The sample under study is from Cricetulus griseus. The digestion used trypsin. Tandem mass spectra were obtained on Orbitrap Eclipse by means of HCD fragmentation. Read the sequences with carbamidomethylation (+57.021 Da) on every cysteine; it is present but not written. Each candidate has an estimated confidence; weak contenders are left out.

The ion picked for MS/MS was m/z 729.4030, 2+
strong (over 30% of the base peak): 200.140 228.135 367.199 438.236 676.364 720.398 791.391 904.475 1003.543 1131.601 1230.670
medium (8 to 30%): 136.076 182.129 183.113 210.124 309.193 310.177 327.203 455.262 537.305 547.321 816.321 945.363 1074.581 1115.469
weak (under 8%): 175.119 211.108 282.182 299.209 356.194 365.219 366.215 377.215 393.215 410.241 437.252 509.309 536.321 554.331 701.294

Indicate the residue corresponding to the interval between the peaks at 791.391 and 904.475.
The gap comes to 113.084. The residue that fits is leucine or isoleucine (L/I), residue mass 113.084.

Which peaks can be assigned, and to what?
y12+: 1230.670
y11+: 1131.601
y8+: 904.475
prec-H2O++: 720.398
a2+: 200.140
y9+: 1003.543
b2+: 228.135
y7+: 791.391
b4-NH3+: 367.199
b5-NH3+: 438.236
y6+: 676.364
b3+: 327.203
y10+: 1074.581
b2-H2O+: 210.124
y5+: 547.321
b3-NH3+: 310.177
b3-H2O+: 309.193
b5+: 455.262
b6-NH3+: 537.305
a3+: 299.209
y3+: 377.215
b5-H2O+: 437.252
b2-NH3+: 211.108
b6+: 554.331
b6-H2O+: 536.321
y1+: 175.119
b4-H2O+: 366.215

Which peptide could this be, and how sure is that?
QVVGAVIDEGLTTR, probability 0.99
Likely also present: QPAIMPGQSYGLEDGSCSYK, charge 3, m/z 730.00; its peaks: b4+ 410.241, y6+ 701.294, y7+ 816.321, y8+ 945.363, y10+ 1115.469